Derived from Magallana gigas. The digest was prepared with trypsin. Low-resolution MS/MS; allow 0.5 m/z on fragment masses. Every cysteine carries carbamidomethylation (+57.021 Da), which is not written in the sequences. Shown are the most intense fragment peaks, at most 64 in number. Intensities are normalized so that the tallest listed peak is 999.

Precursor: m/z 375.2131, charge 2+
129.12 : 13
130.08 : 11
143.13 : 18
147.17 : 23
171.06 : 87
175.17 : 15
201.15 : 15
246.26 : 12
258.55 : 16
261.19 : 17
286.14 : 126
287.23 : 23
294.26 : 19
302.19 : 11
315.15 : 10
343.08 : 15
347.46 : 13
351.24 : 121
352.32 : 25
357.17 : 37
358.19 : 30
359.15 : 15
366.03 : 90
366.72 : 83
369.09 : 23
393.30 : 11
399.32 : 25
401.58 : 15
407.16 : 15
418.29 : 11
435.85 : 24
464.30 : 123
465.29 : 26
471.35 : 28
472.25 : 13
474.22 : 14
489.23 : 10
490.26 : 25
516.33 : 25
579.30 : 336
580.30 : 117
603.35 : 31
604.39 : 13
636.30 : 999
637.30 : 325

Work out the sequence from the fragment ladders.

The neutral mass calculated from the precursor m/z 375.2131 and charge 2+ is 748.412 Da.

Start at 19.018 (water plus a proton) and follow the y series from the C-terminus:
y1 147.17: +128.15 = K/Q
y3 351.24: +204.07 = a gap that may be F + G, or G + M(+15.99) (this step gives no order)
y4 464.30: +113.06 = L/I
y5 579.30: +115.00 = D
y6 636.30: +57.00 = G
From the end of the y ladder to the whole peptide (MH+): 113.12 = L/I

b-ion ladder, read starting at the N-terminus, from a single proton (1.007):
b2 171.06: +170.05 = a gap that may be A + V, or G + L/I (this step gives no order)
b3 286.14: +115.08 = D
b4 399.32: +113.18 = L/I
b6 603.35: +204.03 = a gap that may be F + G, or G + M(+15.99) (this step gives no order)
Beyond the last b ion, up to the whole peptide (MH+, less water): 128.06 = K/Q

Partial sequence: LGDL[204.03](K/Q). Mass does not tell L from I, so L stands for either.

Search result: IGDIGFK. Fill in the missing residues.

- GF: calculated 204.090, observed 204.03
Its calculated mass is 748.412 Da, and the precursor gives 748.412.

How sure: 99%
Peaks accounted for:
147.17,y1
351.24,y3
464.30,y4
579.30,y5
636.30,y6
171.06,b2
286.14,b3
399.32,b4
603.35,b6
366.03,precursor-H2O²⁺
352.32,y3 13C
465.29,y4 13C
580.30,y5 13C
604.39,b6 13C
637.30,y6 13C